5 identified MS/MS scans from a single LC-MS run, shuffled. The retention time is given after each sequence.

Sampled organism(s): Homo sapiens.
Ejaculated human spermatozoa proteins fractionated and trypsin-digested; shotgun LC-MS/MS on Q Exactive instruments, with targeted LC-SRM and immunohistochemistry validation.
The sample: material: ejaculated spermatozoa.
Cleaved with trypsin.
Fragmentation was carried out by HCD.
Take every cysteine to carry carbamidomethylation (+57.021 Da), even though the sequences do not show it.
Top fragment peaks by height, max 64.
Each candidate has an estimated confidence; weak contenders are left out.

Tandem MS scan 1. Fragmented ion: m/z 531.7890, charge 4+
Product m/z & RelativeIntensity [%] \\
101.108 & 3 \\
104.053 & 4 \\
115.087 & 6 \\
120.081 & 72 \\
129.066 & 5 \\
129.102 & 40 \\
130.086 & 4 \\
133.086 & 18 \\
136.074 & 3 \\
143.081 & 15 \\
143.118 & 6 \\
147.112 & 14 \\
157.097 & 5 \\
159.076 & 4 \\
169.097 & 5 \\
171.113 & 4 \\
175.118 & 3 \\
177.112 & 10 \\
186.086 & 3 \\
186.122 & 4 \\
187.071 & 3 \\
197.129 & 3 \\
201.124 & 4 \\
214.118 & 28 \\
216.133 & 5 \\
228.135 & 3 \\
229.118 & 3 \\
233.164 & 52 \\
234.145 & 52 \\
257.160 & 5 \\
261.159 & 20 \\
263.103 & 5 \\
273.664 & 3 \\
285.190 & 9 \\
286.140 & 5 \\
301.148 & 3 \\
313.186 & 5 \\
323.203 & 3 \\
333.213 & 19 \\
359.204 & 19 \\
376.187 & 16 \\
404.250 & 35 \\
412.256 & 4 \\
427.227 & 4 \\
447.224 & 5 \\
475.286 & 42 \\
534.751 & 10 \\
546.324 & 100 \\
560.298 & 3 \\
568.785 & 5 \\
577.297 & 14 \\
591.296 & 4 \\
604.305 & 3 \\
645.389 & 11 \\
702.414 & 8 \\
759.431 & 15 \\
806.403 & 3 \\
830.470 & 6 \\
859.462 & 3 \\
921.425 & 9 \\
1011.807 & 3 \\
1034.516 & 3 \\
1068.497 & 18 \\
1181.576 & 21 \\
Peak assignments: 147.112 y1, 234.145 y2, 333.213 y3, 404.250 y4, 475.286 y5, 546.324 y6, 273.664 y6++, 645.389 y7, 323.203 y7++, 702.414 y8, 759.431 y9, 830.470 y10, 261.159 b2, 376.187 b3, 447.224 b4, 1068.497 b10, 534.751 b10++, 1181.576 b11, 591.296 b11++, 129.102 y1-H2O, 130.086 y1-NH3, 216.133 y2-H2O, 233.164 a2, 115.087 int(AA-CO), 129.066 int(AG), 143.081 int(AA), 143.118 int(VA-CO), 157.097 int(GV), 159.076 int(AS), 171.113 int(VA), 186.086 int(AGG), 186.122 int(GK), 187.071 int(DA), 201.124 int(DL-CO), 214.118 int(GGV), 228.135 int(GVA), 229.118 int(DL), 263.103 int(FD), 301.148 int(GKD), 313.186 int(VAAA), 101.108 immonium K, 120.081 immonium F
First choice: LFDASSFGKDLLAGGVAAAVSK
Assignment confidence: 99%
Elution time: 71.1 minutes

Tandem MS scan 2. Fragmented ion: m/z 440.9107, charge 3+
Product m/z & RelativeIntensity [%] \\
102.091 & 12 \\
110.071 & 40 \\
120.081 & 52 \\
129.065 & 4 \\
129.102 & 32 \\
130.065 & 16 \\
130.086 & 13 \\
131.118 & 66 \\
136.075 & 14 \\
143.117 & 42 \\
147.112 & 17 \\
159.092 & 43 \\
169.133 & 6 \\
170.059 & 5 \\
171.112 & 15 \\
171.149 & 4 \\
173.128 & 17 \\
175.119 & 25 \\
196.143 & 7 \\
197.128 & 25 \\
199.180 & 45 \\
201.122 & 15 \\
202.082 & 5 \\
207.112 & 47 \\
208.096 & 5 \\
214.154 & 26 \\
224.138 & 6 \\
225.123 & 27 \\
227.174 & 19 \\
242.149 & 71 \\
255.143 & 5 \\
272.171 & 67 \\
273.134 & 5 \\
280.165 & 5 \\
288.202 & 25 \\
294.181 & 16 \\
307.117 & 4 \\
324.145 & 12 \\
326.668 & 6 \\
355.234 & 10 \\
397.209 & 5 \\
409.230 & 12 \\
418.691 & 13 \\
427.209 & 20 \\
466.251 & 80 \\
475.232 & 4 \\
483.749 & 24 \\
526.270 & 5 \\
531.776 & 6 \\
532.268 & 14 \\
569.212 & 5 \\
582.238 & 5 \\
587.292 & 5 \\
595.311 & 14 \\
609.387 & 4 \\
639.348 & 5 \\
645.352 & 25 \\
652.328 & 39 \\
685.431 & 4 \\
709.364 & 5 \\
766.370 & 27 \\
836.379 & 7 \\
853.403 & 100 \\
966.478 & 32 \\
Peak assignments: 175.119 y1, 272.171 y2, 409.230 y3, 466.251 y4, 652.328 y5, 326.668 y5++, 766.370 y6, 853.403 y7, 427.209 y7++, 966.478 y8, 483.749 y8++, 242.149 b2, 355.234 b3, 255.143 y2-NH3, 836.379 y7-NH3, 418.691 y7-NH3++, 475.232 y8-NH3++, 531.776 y9-NH3++, 595.311 y10-H2O++, 224.138 b2-H2O, 225.123 b2-NH3, 214.154 a2, 173.128 int(LS-CO), 199.180 int(IL-CO), 201.122 int(LS), 202.082 int(SN), 227.174 int(IL), 110.071 immonium H, 159.092 immonium W
First choice: IQILSNWGHPR
Assignment confidence: 99%
Elution time: 51.1 minutes

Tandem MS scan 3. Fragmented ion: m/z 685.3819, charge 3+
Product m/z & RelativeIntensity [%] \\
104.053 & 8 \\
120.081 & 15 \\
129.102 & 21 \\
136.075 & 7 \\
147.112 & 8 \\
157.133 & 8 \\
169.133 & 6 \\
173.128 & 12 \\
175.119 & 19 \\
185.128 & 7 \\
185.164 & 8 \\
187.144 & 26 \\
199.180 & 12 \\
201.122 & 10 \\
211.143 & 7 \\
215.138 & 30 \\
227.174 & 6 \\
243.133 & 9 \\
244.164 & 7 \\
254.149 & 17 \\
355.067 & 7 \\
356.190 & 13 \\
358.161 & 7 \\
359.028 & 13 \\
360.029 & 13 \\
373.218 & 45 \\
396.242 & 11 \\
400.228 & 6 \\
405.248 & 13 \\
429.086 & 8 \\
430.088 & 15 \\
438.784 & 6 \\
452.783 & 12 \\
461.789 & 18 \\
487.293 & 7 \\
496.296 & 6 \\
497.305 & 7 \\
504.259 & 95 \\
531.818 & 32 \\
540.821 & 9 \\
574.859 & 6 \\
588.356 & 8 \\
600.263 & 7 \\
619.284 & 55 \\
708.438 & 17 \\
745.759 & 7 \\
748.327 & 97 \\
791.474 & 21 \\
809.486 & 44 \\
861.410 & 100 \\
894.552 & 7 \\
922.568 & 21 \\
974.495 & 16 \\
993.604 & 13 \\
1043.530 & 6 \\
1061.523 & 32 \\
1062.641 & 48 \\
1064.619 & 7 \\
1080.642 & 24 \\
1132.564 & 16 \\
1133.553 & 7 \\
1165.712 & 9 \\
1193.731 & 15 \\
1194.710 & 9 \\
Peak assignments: 175.119 y1, 373.218 y3, 504.259 y4, 619.284 y5, 748.327 y6, 861.410 y7, 974.495 y8, 1061.523 y9, 1132.564 y10, 708.438 b6, 809.486 b7, 405.248 b7++, 922.568 b8, 461.789 b8++, 993.604 b9, 497.305 b9++, 1080.642 b10, 540.821 b10++, 1193.731 b11, 356.190 y3-NH3, 791.474 b7-H2O, 396.242 b7-H2O++, 452.783 b8-H2O++, 531.818 b10-H2O++, 588.356 b11-H2O++, 185.164 a2, 157.133 int(LA-CO), 173.128 int(SL-CO), 185.128 int(LA), 187.144 int(LT-CO), 199.180 int(LL-CO), 201.122 int(SL), 211.143 int(PL), 215.138 int(LT), 227.174 int(LL), 243.133 int(LE), 358.161 int(LED), 104.053 immonium M
First choice: VIREPLTLASLLEDMPTR
Assignment confidence: 99%
Elution time: 73.8 minutes

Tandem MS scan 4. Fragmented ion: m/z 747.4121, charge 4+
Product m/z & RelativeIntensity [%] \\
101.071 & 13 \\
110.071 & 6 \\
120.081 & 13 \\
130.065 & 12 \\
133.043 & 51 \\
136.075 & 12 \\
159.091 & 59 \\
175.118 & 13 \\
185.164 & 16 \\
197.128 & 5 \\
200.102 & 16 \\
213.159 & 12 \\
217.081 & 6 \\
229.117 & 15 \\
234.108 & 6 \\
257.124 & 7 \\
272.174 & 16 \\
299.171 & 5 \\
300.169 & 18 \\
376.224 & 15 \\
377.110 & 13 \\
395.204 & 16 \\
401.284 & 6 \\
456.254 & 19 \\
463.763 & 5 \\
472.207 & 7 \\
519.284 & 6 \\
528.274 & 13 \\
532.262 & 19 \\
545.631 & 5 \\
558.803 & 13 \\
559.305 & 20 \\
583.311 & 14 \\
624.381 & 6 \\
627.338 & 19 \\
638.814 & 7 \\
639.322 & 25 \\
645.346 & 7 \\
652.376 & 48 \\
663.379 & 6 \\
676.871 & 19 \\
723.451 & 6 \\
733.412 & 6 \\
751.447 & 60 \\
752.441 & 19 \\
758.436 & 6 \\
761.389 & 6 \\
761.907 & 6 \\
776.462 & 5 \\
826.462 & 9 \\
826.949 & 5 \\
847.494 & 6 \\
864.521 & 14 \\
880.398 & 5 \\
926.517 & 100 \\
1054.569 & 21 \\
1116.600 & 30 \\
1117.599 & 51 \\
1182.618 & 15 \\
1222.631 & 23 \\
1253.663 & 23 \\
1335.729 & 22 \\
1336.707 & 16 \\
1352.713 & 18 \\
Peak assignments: 175.118 y1, 395.204 y3, 532.262 y4, 645.346 y5, 758.436 y6, 926.517 y8, 463.763 y8++, 1054.569 y9, 1182.618 y10, 1253.663 y11, 627.338 y11++, 676.871 y12++, 733.412 y13++, 826.462 y14++, 456.254 b4, 652.376 b6, 751.447 b7, 376.224 b7++, 864.521 b8, 583.311 b11++, 1222.631 b12, 1335.729 b13, 519.284 y9-NH3++, 847.494 b8-NH3, 624.381 a6, 723.451 a7, 185.164 int(VI-CO), 197.128 int(PV), 200.102 int(AQ), 213.159 int(VI), 229.117 int(DI), 257.124 int(QQ), 272.174 int(LW-CO), 299.171 int(VAQ), 300.169 int(LW), 101.071 immonium Q, 110.071 immonium H, 136.075 immonium Y, 159.091 immonium W
First choice: ARDIPVVIDADGLWLVAQQPALIHGYR
Assignment confidence: 99%
Elution time: 73.6 minutes

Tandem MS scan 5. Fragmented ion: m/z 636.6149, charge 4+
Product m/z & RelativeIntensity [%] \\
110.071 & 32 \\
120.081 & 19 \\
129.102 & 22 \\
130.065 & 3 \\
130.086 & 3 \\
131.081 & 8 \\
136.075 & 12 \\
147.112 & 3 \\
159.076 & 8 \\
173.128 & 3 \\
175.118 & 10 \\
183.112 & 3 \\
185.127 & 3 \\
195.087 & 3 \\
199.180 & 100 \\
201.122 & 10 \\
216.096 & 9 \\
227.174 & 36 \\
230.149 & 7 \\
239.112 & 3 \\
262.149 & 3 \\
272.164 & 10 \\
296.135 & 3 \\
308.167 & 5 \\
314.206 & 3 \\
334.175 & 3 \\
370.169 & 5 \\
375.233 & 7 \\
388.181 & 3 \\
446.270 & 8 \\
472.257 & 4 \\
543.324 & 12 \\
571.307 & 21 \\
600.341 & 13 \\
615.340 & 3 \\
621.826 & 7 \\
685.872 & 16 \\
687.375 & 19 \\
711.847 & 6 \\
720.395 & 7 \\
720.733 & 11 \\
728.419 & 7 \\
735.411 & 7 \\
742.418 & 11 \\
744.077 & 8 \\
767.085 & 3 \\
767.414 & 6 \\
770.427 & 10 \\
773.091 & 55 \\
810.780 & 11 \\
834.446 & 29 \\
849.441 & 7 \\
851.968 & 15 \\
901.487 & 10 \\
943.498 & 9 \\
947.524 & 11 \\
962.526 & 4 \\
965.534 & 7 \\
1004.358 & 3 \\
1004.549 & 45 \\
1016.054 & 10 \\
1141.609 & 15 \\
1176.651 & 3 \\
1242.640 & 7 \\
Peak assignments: 175.118 y1, 262.149 y2, 375.233 y3, 446.270 y4, 543.324 y5, 272.164 y5++, 600.341 y6, 687.375 y7, 834.446 y8, 947.524 y9, 1004.549 y10, 1141.609 y11, 571.307 y11++, 1242.640 y12, 621.826 y12++, 770.427 y15++, 851.968 y16++, 901.487 y17++, 965.534 y18++, 1016.054 y19++, 720.395 y21+++, 744.077 y22+++, 773.091 y23+++, 810.780 y24+++, 227.174 b2, 314.206 b3, 1176.651 b24-NH3++, 199.180 a2, 131.081 int(SA-CO), 159.076 int(SA), 173.128 int(LS-CO), 183.112 int(LS-H2O), 185.127 int(AI), 195.087 int(HG), 201.122 int(LS), 216.096 int(SAG), 230.149 int(TK), 239.112 int(TH), 296.135 int(THG), 308.167 int(HGI), 334.175 int(VYA), 110.071 immonium H, 120.081 immonium F, 136.075 immonium Y, 720.733 y21+++ iso1
First choice: LLSAGATKVYAILTHGIFSGPAISR
Assignment confidence: 99%
Elution time: 72.6 minutes